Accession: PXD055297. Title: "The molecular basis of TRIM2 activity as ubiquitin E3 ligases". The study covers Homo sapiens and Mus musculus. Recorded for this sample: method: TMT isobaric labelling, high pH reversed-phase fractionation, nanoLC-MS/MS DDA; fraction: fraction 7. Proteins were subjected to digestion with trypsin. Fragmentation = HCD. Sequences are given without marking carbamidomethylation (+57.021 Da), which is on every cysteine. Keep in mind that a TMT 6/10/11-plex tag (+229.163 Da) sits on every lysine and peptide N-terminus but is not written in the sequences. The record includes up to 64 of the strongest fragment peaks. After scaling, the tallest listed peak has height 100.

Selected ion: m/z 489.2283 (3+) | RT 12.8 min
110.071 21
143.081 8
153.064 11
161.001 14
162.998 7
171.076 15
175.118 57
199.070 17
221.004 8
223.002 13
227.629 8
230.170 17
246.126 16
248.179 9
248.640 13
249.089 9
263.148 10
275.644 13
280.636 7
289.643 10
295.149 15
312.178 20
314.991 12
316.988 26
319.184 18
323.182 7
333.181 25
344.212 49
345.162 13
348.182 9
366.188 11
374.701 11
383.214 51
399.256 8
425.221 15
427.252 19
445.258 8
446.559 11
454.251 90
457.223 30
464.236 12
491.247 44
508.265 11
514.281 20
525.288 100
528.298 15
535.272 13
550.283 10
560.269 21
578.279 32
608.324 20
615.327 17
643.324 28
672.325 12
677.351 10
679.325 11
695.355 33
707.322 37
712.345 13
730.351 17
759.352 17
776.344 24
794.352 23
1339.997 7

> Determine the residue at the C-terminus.
The residue is arginine (R).

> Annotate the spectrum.
y1 +R at 175.118, y2 +H at 312.178, y3 +A at 383.214, y4 +A at 454.251, y4^2 at 227.629, y5 +A at 525.288, y5^2 at 263.148, y6 +M(ox) at 672.325, y7 +S at 759.352, b1 +N at 344.212, b2 +M(ox) at 491.247, b3 +S at 578.279, b4 +E at 707.322, b5 +S at 794.352, y2-17 at 295.149, y3-17 at 366.188, y5-17 at 508.265, y6-64 at 608.324, y7-64 at 695.355, b2-64 at 427.252, b3-64 at 514.281, b3-18 at 560.269, b4-64 at 643.324, b5-64 at 730.351, b5-18 at 776.344, a3 at 550.283, a4 at 679.325, internal AA at 143.081, imm H at 110.071, tag ion at 230.170

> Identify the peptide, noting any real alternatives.
NM(ox)SESM(ox)AAAHR
ID confidence: 99%
Other possibilities: none found

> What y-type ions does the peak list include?
y1, y2, y3, y4, y5, y6 and y7.

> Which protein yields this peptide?
NEDD4 family-interacting protein 2 (NDFIP2, Q9NV92, Homo sapiens), residues 319 to 329; the same sequence is also encoded elsewhere (other genes: 1).

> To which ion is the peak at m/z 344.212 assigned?
At m/z 344.212: b1, corresponding to the first residue (N), charge 1+.

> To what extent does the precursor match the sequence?
The computed m/z is 489.2290; the error is therefore -1.5 ppm.